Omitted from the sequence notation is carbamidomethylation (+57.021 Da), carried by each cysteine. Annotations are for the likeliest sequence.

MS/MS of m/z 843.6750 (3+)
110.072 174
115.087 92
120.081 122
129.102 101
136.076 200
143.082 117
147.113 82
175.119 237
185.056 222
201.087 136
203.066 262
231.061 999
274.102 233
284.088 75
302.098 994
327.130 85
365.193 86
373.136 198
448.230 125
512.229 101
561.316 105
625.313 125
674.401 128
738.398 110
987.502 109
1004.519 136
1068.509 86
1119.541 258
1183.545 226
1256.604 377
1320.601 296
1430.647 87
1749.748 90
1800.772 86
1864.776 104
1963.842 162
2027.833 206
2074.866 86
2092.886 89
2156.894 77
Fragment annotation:
imm(H)	110.072
int AA-CO	115.087
imm(Y)	136.076
int AA	143.082
y1+	175.119
int AE	201.087
a2+	203.066
b2+	231.061
a3+	274.102
b3-H2O+	284.088
b3+	302.098
y2+	365.193
b4+	373.136
y3-CH4SO+	448.230
y3+	512.229
y4-CH4SO+	561.316
y4+	625.313
y5-CH4SO+	674.401
y5+	738.398
y8-CH4SO+	1004.519
y8+	1068.509
y9-CH4SO+	1119.541
y9+	1183.545
y10-CH4SO+	1256.604
y10+	1320.601
y11-H2O+	1430.647
y14+	1749.748
y15-CH4SO+	1800.772
y15+	1864.776
y16-CH4SO+	1963.842
y16+	2027.833
y17-CH4SO+	2092.886
y17+	2156.894
Proposed sequence: DDAAEYDDDAQHDTNDIIM[Oxidation]W[Trp->Kynurenin]R
Match probability: 0.90
Modified residues: oxidation on M19 and oxidation to kynurenine on W20 | Monoisotopic mass: 2528.0034 Da | Mass error: -0.1 ppm | Explained intensity: 89% | Bonds covered: 14 of 20 | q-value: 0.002 | Protein match: Dynactin subunit 4 (LOC118268469, A0A9R0F506) | Location: 404-424 | Organism: Spodoptera frugiperda | Measured neutral mass: 2528.003 Da

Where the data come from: Species in the dataset: Spodoptera frugiperda and Trichoplusia ni. Experimental condition: strain: Sf21; material: cells; extract: tryptic peptides, high pH reversed-phase prefractionated; method: MaxQuant Andromeda peak list, HCD FTMS. Protein digestion was performed with trypsin. Peaks come from MaxQuant's processed lists, in which most multiply charged fragments are given as 1+.